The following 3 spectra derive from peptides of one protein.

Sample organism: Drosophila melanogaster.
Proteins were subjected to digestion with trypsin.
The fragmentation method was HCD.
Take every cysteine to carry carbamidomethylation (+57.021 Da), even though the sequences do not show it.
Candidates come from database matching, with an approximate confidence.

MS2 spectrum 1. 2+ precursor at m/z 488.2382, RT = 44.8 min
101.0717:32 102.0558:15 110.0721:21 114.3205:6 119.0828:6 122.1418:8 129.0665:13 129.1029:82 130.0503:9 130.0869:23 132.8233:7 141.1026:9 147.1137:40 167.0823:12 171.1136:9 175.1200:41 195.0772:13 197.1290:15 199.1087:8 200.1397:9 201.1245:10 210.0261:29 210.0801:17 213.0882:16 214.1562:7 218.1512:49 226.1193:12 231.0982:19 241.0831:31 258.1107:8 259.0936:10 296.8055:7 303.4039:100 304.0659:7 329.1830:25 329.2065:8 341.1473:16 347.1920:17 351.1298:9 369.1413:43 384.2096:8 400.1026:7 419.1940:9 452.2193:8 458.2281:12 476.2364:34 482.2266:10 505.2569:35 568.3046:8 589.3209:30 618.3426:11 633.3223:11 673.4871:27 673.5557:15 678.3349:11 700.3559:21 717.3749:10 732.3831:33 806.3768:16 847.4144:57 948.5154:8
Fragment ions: 147.1137 is y1; 218.1512 is y2; 347.1920 is y3; 476.2364 is y4; 589.3209 is y5; 717.3749 is y6; 259.0936 is b2; 129.1029 is y1-H2O; 130.0869 is y1-NH3; 200.1397 is y2-H2O; 201.1245 is y2-NH3; 329.1830 is y3-H2O; 458.2281 is y4-H2O; 700.3559 is y6-NH3; 241.0831 is b2-H2O; 369.1413 is b3-H2O; 482.2266 is b4-H2O; 102.0558 is a1; 231.0982 is a2; 101.0717 is immonium Q
Peptide: EEQLEEAK
Certainty: 99%

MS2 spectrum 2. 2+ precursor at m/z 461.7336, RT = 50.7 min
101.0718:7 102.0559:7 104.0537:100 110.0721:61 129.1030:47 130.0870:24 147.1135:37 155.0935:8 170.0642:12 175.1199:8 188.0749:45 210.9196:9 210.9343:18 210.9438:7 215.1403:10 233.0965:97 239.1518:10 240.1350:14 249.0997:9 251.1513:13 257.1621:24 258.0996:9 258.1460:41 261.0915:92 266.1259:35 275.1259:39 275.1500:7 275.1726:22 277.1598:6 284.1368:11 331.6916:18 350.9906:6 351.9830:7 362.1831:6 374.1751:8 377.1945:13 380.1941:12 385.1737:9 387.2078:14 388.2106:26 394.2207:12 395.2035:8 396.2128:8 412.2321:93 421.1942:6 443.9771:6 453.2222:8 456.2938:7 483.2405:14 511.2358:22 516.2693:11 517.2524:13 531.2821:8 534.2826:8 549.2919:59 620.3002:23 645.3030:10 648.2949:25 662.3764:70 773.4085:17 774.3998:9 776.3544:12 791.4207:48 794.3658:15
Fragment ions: 147.1135 is y1; 275.1726 is y2; 412.2321 is y3; 549.2919 is y4; 275.1500 is y4++; 662.3764 is y5; 331.6916 is y5++; 791.4207 is y6; 396.2128 is y6++; 261.0915 is b2; 374.1751 is b3; 511.2358 is b4; 648.2949 is b5; 776.3544 is b6; 129.1030 is y1-H2O; 130.0870 is y1-NH3; 257.1621 is y2-H2O; 258.1460 is y2-NH3; 394.2207 is y3-H2O; 395.2035 is y3-NH3; 531.2821 is y4-H2O; 773.4085 is y6-H2O; 774.3998 is y6-NH3; 387.2078 is y6-H2O++; 233.0965 is a2; 483.2405 is a4; 620.3002 is a5; 453.2222 is precursor-NH3++; 251.1513 is internal LH; 266.1259 is internal HQ; 275.1259 is internal HH; 362.1831 is internal ELH-H2O; 380.1941 is internal ELH; 388.2106 is internal LHH; 516.2693 is internal LHHQ; 517.2524 is internal ELHH; 101.0718 is immonium Q; 102.0559 is immonium E; 104.0537 is immonium M; 110.0721 is immonium H
Peptide: MELHHQK
Certainty: 99%

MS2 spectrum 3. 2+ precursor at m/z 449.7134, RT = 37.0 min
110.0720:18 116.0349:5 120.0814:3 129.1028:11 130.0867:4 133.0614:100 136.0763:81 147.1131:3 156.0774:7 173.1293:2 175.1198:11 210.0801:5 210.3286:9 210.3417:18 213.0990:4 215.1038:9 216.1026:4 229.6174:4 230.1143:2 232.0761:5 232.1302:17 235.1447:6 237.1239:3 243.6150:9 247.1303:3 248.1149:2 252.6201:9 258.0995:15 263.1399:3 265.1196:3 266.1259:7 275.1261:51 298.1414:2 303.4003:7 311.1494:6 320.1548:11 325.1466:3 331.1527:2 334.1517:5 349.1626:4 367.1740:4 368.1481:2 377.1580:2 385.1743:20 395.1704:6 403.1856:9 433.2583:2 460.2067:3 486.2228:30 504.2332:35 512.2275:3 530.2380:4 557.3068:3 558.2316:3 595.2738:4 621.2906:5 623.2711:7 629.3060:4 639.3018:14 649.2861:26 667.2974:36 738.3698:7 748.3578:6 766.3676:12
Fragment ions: 133.0614 is y1; 232.1302 is y2; 275.1261 is b2; 403.1856 is b3; 504.2332 is b4; 252.6201 is b4++; 667.2974 is b5; 334.1517 is b5++; 766.3676 is b6; 116.0349 is y1-NH3; 215.1038 is y2-NH3; 385.1743 is b3-H2O; 486.2228 is b4-H2O; 243.6150 is b4-H2O++; 649.2861 is b5-H2O; 325.1466 is b5-H2O++; 748.3578 is b6-H2O; 247.1303 is a2; 639.3018 is a5; 738.3698 is a6; 230.1143 is internal QT; 235.1447 is internal YV-CO; 237.1239 is internal TY-CO; 263.1399 is internal YV; 265.1196 is internal TY; 266.1259 is internal HQ; 349.1626 is internal HQT-H2O; 367.1740 is internal HQT; 530.2380 is internal HQTY; 110.0720 is immonium H; 136.0763 is immonium Y
Peptide: HHQTYVN
Certainty: 95%

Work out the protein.
Superoxide dismutase [Mn], mitochondrial (Sod2, Q00637).

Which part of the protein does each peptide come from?
MELHHQK (40-46), HHQTYVN (47-53), EEQLEEAK (59-66).

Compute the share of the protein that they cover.
Covered residues: 22/217 (10%).